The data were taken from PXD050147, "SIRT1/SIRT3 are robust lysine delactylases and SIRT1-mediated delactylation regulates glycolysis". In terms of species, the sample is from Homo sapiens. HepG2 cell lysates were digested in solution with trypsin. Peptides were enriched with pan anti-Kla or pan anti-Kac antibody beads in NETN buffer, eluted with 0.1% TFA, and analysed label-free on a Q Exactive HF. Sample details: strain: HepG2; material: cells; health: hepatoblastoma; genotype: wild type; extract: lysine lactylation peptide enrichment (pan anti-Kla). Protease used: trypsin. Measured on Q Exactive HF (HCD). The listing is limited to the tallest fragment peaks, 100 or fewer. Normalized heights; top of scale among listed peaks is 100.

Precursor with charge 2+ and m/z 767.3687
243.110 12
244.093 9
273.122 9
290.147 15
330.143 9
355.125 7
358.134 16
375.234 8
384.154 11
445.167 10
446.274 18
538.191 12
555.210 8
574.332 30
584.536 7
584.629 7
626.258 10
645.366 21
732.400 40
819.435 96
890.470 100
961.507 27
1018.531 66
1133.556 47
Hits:
#1 ASGGQDGAASSAGAAK[Lactyl]R (90%)
Calculated mass: 1532.7179 Da
Share of listed intensity explained: 90%
Backbone bonds with an ion: 11 of 16
Source protein: Nucleolar pre-ribosomal-associated protein 1 (URB1, O60287)
Protein positions: 8-24
Protein's organism: Homo sapiens
Neutral mass: 1532.723 Da
Order taken from the database: A1-G4, G13-A14, K16-R17
Peak assignments: {"890.470": "y(9)", "819.435": "y(8)", "1018.531": "y(11)", "1133.556": "y(12)", "732.400": "y(7)", "574.332": "y(5)", "961.507": "y(10)", "645.366": "y(6)", "446.274": "y(3)", "358.134": "int. GGQD", "243.110": "int. GGQ", "384.154": "b(5)-17", "626.258": "b(8)-18", "244.093": "int. QD", "330.143": "int. SGGQ", "273.122": "b(4)", "375.234": "y(2)", "555.210": "b(7)-18"}